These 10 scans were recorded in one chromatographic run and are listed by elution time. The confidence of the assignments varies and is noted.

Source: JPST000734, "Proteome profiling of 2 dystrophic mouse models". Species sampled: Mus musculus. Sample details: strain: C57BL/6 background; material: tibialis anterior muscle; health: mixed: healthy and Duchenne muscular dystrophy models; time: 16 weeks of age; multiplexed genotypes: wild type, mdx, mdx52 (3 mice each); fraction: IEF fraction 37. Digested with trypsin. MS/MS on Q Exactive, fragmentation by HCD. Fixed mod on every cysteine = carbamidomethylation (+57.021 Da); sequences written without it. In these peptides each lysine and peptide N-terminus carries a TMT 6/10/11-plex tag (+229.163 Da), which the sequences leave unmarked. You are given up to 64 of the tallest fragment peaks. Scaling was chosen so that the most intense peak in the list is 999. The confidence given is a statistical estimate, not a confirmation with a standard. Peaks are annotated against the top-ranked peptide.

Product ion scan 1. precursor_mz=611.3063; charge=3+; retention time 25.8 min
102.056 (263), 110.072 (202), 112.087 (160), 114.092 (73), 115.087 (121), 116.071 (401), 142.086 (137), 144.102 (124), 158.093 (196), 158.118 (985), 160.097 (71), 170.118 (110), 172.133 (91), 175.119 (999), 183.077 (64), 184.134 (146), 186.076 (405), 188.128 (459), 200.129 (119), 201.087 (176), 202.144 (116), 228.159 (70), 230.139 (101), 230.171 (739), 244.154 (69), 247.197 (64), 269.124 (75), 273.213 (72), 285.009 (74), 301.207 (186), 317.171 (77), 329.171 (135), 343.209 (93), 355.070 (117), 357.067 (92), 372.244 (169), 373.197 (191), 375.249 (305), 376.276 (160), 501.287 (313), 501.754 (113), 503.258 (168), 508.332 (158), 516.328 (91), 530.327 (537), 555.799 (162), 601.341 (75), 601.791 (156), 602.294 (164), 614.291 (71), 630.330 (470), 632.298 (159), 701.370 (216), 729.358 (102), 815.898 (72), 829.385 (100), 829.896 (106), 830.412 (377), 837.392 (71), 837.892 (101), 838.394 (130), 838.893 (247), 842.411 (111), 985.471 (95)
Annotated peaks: 175.12 [y1 +R] | 503.26 [y4 +QAE] | 632.30 [y5 +E] | 501.75 [y8++ +E(+14.02)AR] | 601.79 [y10++ +AE] | 301.21 [b1 +A] | 372.24 [b2 +A] | 501.29 [b3 +E] | 630.33 [b4 +E] | 701.37 [b5 +A] | 830.41 [b6 +E] | 729.36 [b11++] | 158.09 [y1-NH3] | 614.29 [y5-H2O] | 842.41 [y7-NH3] | 985.47 [y8-NH3] | 273.21 [a1] | 102.06 [imm. E] | 112.09 [imm. R-NH3] | 230.17 [tag ion] | 602.29 [y10++ M+1]
Best match: AAEEAEE(+14.02)AREQAER, 90%
Elemental formula: C71[13C]4H123N22[15N]O30; Calculated mass: 1830.8911 Da; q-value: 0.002; From protein: Plectin (Plec, Q9QXS1)

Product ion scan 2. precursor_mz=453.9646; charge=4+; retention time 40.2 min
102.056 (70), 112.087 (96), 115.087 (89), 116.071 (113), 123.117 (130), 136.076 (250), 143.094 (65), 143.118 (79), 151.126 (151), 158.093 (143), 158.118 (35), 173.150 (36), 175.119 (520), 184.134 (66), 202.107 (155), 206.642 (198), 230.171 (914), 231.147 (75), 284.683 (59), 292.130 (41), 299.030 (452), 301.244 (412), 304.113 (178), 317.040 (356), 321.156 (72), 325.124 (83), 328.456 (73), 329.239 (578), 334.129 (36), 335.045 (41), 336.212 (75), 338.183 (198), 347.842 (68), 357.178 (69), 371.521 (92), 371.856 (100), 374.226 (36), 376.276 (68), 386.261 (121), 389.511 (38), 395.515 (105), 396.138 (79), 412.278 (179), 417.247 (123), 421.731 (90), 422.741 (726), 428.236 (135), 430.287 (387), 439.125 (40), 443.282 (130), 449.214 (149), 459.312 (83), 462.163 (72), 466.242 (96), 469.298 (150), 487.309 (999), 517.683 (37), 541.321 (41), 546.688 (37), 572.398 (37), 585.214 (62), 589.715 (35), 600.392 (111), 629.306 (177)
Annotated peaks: 175.12 [y1 +R] | 338.18 [y2 +Y] | 466.24 [y3 +Q] | 629.31 [y4 +Y] | 329.24 [b1 +V] | 430.29 [b2 +T] | 487.31 [b3 +G] | 600.39 [b4 +L] | 158.09 [y1-NH3] | 321.16 [y2-NH3] | 449.21 [y3-NH3] | 412.28 [b2-H2O] | 469.30 [b3-H2O] | 301.24 [a1] | 459.31 [a3] | 572.40 [a4] | 292.13 [internal YQ] | 102.06 [imm. E] | 112.09 [imm. R-NH3] | 136.08 [imm. Y] | 230.17 [tag ion]
Best match: VTGLTENSDYQYR plus a potassium ion in place of a proton (+37.956 Da), site not determined, 90%
From protein: Titin (Ttn, A2ASS6)

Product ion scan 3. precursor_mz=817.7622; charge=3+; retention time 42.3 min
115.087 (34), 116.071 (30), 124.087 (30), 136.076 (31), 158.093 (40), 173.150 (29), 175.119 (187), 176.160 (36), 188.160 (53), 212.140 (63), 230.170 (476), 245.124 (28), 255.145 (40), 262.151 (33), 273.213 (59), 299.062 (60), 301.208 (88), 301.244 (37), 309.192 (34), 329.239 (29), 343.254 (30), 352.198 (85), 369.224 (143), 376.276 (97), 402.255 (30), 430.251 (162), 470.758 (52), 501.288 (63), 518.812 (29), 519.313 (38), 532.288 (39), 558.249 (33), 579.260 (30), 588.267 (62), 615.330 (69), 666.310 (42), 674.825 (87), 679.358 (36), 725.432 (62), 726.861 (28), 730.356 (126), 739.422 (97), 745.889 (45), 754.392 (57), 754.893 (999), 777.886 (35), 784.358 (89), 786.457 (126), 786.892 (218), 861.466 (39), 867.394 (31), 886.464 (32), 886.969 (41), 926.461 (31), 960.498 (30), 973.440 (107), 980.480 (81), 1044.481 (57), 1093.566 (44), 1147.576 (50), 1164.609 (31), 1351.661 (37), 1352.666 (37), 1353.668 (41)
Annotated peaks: 175.12 [y1 +R] | 369.22 [y3 +PP] | 532.29 [y4 +Y] | 679.36 [y5 +F] | 518.81 [y6++ +K] | 739.42 [y10++] | 301.21 [b1 +A] | 430.25 [b2 +E] | 501.29 [b3 +A] | 615.33 [b4 +N] | 730.36 [b5 +D] | 973.44 [b7 +QD] | 1044.48 [b8 +A] | 886.46 [b12++] | 158.09 [y1-NH3] | 255.15 [y2-NH3] | 352.20 [y3-NH3] | 273.21 [a1] | 402.26 [a2] | 136.08 [imm. Y] | 230.17 [tag ion] | 519.31 [y6++ M+1] | 886.97 [b12++ M+1]
Best match: AEANDQDAIQEKFYPPR selected as M+1, 90%
Elemental formula: C103[13C]8H170N26[15N]2O34; Calculated mass: 2449.2643 Da; From protein: Myotilin (Myot, Q9JIF9)

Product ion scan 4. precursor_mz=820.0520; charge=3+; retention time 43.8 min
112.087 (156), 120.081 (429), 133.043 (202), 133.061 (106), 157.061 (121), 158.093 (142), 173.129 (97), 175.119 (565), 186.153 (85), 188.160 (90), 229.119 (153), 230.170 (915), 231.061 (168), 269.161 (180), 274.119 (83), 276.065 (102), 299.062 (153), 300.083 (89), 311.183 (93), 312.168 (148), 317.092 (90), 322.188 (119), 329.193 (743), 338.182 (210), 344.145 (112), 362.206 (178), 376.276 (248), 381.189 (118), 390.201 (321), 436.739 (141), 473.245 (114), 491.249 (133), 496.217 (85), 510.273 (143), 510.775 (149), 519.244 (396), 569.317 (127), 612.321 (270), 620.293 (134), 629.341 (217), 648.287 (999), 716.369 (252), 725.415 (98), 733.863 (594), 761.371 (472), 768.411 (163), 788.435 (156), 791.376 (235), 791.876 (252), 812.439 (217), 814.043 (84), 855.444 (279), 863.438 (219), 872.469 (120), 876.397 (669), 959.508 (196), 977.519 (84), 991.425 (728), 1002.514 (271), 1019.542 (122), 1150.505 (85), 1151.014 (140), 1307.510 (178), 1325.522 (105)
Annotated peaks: 175.12 [y1 +R] | 329.19 [y3 +PG] | 872.47 [y9] | 436.74 [y9++] | 1019.54 [y10 +F] | 510.27 [y10++] | 733.86 [y14++] | 791.38 [y15++ +D] | 390.20 [b1 +C] | 519.24 [b2 +E] | 648.29 [b3 +E] | 761.37 [b4 +L] | 876.40 [b5 +D] | 991.43 [b6 +D] | 1325.52 [b9 +CSS] | 158.09 [y1-NH3] | 311.18 [y3-H2O] | 312.17 [y3-NH3] | 612.32 [y6-NH3] | 768.41 [y8-NH3] | 855.44 [y9-NH3] | 1002.51 [y10-NH3] | 1307.51 [b9-H2O] | 362.21 [a1] | 491.25 [a2] | 620.29 [a3] | 814.04 [precursor-NH3+++] | 229.12 [internal LD] | 231.06 [internal DD] | 276.07 [internal DC] | 344.15 [internal LDD] | 112.09 [imm. R-NH3] | 120.08 [imm. F] | 133.04 [imm. C(cam)] | 230.17 [tag ion] | 510.78 [y10++ M+1] | 791.88 [y15++ M+1]
Best match: CEELDDCSSIFSGVGSRPGR selected as M+1, 99%
Elemental formula: C97[13C]4H162N29[15N]O37S2; Calculated mass: 2456.1263 Da; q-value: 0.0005; From protein: Unconventional myosin-XVIIIa (Myo18a, A0A4Y5WWJ7)

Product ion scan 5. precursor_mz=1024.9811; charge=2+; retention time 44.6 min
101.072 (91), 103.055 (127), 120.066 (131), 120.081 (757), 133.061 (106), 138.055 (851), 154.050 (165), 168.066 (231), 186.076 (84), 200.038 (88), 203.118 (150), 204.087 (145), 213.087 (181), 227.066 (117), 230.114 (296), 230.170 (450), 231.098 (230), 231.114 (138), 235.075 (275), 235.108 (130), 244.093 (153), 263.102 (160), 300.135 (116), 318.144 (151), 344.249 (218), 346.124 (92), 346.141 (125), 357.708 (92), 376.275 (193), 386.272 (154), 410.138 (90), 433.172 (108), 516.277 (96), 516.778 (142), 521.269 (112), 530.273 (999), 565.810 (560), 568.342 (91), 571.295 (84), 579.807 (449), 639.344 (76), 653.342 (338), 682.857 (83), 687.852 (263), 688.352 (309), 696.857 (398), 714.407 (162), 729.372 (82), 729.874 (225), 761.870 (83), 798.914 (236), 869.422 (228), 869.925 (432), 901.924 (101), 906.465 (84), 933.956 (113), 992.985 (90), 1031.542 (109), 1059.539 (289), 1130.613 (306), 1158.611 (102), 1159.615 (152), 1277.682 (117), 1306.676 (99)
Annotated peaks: 120.07 [y1 +T] | 386.27 [b1 +R] | 714.41 [b5] | 1059.54 [b9] | 530.27 [b9++] | 1158.61 [b10 +V] | 579.81 [b10++] | 653.34 [b11++ +F] | 696.86 [b12++ +S] | 230.11 [y2-H2O] | 231.10 [y2-NH3] | 346.12 [y3-NH3] | 568.34 [b4-NH3] | 521.27 [b9-H2O++] | 571.30 [b10-NH3++] | 687.85 [b12-H2O++] | 1031.54 [a9] | 1130.61 [a10] | 992.99 [precursor-CH4SO++] | 410.14 [internal M(+15.99)FD] | 101.07 [imm. Q] | 120.08 [imm. F] | 230.17 [tag ion] | 688.35 [b12-H2O++ M+1]
Best match: RAGAEGSSNVFSM(+15.99)FDQT, 75%

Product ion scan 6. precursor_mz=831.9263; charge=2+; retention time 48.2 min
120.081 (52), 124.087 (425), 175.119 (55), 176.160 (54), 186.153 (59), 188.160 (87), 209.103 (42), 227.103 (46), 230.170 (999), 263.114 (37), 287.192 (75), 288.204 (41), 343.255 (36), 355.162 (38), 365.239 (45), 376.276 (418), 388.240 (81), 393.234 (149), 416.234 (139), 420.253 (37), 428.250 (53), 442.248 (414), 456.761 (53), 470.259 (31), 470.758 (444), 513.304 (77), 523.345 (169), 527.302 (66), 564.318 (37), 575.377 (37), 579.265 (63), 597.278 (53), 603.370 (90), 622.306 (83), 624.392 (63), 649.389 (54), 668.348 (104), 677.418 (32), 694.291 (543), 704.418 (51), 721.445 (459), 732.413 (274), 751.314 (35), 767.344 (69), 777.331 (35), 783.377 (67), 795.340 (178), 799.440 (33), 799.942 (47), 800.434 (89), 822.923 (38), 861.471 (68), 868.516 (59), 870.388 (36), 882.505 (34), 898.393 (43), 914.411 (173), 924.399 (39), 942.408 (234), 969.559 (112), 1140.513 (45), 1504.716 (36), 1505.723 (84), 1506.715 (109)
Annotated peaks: 376.28 [y1 +K] | 523.35 [y2 +F] | 624.39 [y3 +T] | 721.45 [y4 +P] | 868.52 [y5 +F] | 969.56 [y6 +T] | 287.19 [b1 +G] | 416.23 [b2 +E] | 579.27 [b3 +M(+31.99)] | 694.29 [b4 +D] | 795.34 [b5 +T] | 942.41 [b6 +F] | 1140.51 [b8 +PT] | 704.42 [y4-NH3] | 777.33 [b5-H2O] | 924.40 [b6-H2O] | 388.24 [a2] | 767.34 [a5] | 914.41 [a6] | 822.92 [precursor-H2O++] | 120.08 [imm. F] | 230.17 [tag ion]
Best match: GEM(+31.99)DTFPTFK, 90%
Elemental formula: C69[13C]8H117N13[15N]2O23S; Calculated mass: 1661.8377 Da; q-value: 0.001; From protein: ATP synthase peripheral stalk subunit F6, mitochondrial (Atp5pf, P97450)

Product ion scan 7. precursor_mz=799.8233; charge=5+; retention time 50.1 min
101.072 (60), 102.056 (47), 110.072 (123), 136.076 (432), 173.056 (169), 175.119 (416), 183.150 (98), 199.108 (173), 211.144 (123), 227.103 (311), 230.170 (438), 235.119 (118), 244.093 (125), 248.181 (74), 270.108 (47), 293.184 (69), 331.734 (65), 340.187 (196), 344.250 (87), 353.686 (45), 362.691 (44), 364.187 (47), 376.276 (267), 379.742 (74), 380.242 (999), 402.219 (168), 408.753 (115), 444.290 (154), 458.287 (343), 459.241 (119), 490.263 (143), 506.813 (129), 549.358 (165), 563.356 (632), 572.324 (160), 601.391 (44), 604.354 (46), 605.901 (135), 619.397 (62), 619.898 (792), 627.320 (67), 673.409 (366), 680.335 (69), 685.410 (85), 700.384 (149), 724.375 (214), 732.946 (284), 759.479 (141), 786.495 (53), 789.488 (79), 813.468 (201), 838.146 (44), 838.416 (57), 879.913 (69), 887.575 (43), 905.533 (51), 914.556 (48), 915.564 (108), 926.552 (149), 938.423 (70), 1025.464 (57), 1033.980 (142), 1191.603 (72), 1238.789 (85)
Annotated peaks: 175.12 [y1 +R] | 490.26 [y4 +TVD] | 627.32 [y5 +H] | 724.38 [y6 +P] | 362.69 [y6++] | 838.42 [y7 +N] | 1033.98 [y17++] | 759.48 [b3 +GKN(+0.98)] | 380.24 [b3++] | 408.75 [b4++ +G] | 915.56 [b5 +V] | 458.29 [b5++] | 506.81 [b6++ +P] | 563.36 [b7++ +L] | 1238.79 [b8 +L] | 619.90 [b8++] | 732.95 [b10++ +PE] | 789.49 [b11++ +L] | 353.69 [y6-H2O++] | 1025.46 [y17-NH3++] | 905.53 [b13-H2O++] | 887.58 [a5] | 173.06 [internal N(+0.98)G] | 183.15 [internal PL-CO] | 199.11 [internal PE-CO] | 211.14 [internal PL] | 227.10 [internal PE] | 235.12 [internal PH] | 340.19 [internal LPE] | 364.19 [internal LYS] | 680.34 [internal PPDRVD] | 101.07 [imm. Q] | 102.06 [imm. E] | 110.07 [imm. H] | 136.08 [imm. Y] | 230.17 [tag ion]
Best match: GKN(+0.98)GVPLLPELYSVPPDRVDEEYQNPHTVDR selected as M+2, 90%
Elemental formula: C172[13C]8H280N44[15N]2O56; Calculated mass: 3992.0685 Da; From protein: Phosphorylase b kinase regulatory subunit alpha, skeletal muscle isoform (Phka1, P18826)

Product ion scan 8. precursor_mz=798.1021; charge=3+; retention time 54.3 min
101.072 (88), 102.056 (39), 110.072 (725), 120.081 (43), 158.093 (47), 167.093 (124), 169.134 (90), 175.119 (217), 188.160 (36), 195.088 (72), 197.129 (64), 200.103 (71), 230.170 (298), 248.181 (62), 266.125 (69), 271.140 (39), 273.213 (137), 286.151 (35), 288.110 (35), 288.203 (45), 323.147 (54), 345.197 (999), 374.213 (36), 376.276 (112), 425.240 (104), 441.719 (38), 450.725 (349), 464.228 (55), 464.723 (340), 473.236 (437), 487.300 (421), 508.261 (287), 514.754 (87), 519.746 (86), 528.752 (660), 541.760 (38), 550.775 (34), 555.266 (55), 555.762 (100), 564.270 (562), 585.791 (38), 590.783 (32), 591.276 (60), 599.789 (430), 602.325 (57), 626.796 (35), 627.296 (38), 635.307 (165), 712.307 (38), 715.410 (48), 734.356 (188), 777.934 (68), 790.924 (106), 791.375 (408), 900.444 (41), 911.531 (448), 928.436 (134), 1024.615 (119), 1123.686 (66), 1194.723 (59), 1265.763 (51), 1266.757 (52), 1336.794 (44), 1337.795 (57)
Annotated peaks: 175.12 [y1 +R] | 374.21 [y3 +AQ] | 487.30 [y4 +L] | 602.33 [y5 +D] | 715.41 [y6 +L] | 911.53 [y8 +PV] | 1024.62 [y9 +L] | 1123.69 [y10 +V] | 1194.72 [y11 +A] | 1265.76 [y12 +A] | 1336.79 [y13 +A] | 345.20 [b1 +N(+0.98)] | 508.26 [b2 +Y] | 734.36 [b4 +PE] | 791.38 [b5 +G] | 928.44 [b6 +H] | 464.72 [b6++] | 528.75 [b7++ +Q] | 564.27 [b8++ +A] | 599.79 [b9++ +A] | 635.31 [b10++ +A] | 158.09 [y1-NH3] | 286.15 [y2-NH3] | 519.75 [b7-H2O++] | 555.27 [b8-H2O++] | 555.76 [b8-NH3++] | 590.78 [b9-H2O++] | 591.28 [b9-NH3++] | 626.80 [b10-NH3++] | 900.44 [a6] | 167.09 [internal GH-CO] | 169.13 [internal PV-CO] | 195.09 [internal GH] | 197.13 [internal PV] | 200.10 [internal QA] | 266.13 [internal HQ] | 271.14 [internal QAA] | 323.15 [internal GHQ] | 425.24 [internal PVLD] | 101.07 [imm. Q] | 102.06 [imm. E] | 110.07 [imm. H] | 230.17 [tag ion] | 627.30 [b10-NH3++ M+1] | 1266.76 [y12 M+1] | 1337.80 [y13 M+1]
Best match: N(+0.98)YPEGHQAAAVLPVLDLAQR, 99%
Elemental formula: C104[13C]4H171N28[15N]O32; Calculated mass: 2391.2749 Da; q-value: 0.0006; From protein: NADH dehydrogenase [ubiquinone] flavoprotein 2, mitochondrial (Ndufv2, Q9D6J6)

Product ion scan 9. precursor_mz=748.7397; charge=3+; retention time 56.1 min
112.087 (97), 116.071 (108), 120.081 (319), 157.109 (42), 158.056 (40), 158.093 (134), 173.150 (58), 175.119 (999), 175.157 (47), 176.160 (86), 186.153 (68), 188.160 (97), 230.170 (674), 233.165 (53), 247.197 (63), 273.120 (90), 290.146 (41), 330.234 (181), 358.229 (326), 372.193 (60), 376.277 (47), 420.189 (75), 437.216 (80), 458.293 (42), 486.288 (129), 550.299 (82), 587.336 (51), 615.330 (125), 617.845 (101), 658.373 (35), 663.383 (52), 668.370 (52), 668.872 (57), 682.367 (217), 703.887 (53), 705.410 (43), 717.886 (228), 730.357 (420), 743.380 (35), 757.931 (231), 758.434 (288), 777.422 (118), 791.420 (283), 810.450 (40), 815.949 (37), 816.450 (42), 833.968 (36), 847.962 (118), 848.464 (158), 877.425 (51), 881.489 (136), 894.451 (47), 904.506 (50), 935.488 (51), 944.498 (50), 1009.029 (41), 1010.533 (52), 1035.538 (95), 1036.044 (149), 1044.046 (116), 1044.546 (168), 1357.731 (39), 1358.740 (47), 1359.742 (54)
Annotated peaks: 175.12 [y1 +R] | 290.15 [y2 +D] | 437.22 [y3 +F] | 550.30 [y4 +L] | 663.38 [y5 +L] | 810.45 [y6 +F] | 881.49 [y7 +A] | 1010.53 [y8 +E] | 757.93 [y10++ +FK] | 358.23 [b1 +Q] | 486.29 [b2 +Q] | 615.33 [b3 +E] | 730.36 [b4 +D] | 877.43 [b5 +F] | 617.85 [b6++ +K] | 682.37 [b7++ +E] | 717.89 [b8++ +A] | 791.42 [b9++ +F] | 847.96 [b10++ +L] | 904.51 [b11++ +L] | 157.11 [y1-H2O] | 158.09 [y1-NH3] | 273.12 [y2-NH3] | 420.19 [y3-NH3] | 935.49 [y13-NH3++] | 330.23 [a1] | 458.29 [a2] | 587.34 [a3] | 705.41 [internal FKEA] | 112.09 [imm. R-NH3] | 120.08 [imm. F] | 230.17 [tag ion] | 758.43 [y10++ M+1] | 848.46 [b10++ M+1]
Best match: QQEDFKEAFLLFDR, 99%
Elemental formula: C98[13C]8H160N22[15N]2O29; Calculated mass: 2243.1992 Da; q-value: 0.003; From protein: Myosin light chain 1/3, skeletal muscle isoform (Myl1, P05977); Termini: one end was not made by the enzyme

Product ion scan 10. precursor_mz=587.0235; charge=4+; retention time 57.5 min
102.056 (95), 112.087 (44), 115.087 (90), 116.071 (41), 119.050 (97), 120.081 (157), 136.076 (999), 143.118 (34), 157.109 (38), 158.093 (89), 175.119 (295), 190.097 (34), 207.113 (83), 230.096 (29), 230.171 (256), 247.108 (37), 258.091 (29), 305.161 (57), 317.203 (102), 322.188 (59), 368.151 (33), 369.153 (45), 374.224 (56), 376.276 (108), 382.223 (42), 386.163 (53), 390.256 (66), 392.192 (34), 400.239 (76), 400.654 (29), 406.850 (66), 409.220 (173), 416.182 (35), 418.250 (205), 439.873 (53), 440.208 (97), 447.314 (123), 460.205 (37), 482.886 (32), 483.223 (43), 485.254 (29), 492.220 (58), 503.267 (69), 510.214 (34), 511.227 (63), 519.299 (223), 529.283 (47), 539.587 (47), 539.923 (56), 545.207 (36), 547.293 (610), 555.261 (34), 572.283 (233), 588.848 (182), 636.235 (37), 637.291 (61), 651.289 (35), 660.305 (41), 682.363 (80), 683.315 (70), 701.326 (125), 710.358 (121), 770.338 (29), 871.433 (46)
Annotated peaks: 175.12 [y1 +R] | 322.19 [y2 +F] | 409.22 [y3 +S] | 572.28 [y4 +Y] | 701.33 [y5 +E] | 871.43 [y7 +GL] | 317.20 [b1 +S] | 418.25 [b2 +T] | 547.29 [b3 +E] | 710.36 [b4 +Y] | 157.11 [y1-H2O] | 158.09 [y1-NH3] | 305.16 [y2-NH3] | 392.19 [y3-NH3] | 555.26 [y4-NH3] | 683.32 [y5-H2O] | 400.24 [b2-H2O] | 529.28 [b3-H2O] | 390.26 [a2] | 519.30 [a3] | 682.36 [a4] | 230.10 [internal PC-CO] | 258.09 [internal PC] | 102.06 [imm. E] | 112.09 [imm. R-NH3] | 120.08 [imm. F] | 136.08 [imm. Y] | 230.17 [tag ion]
Best match: STEYPCAGLVEGLEYSFR with a potassium ion in place of a proton (+37.956 Da); the site is not settled, 90%
From protein: Titin (Ttn, A2ASS6)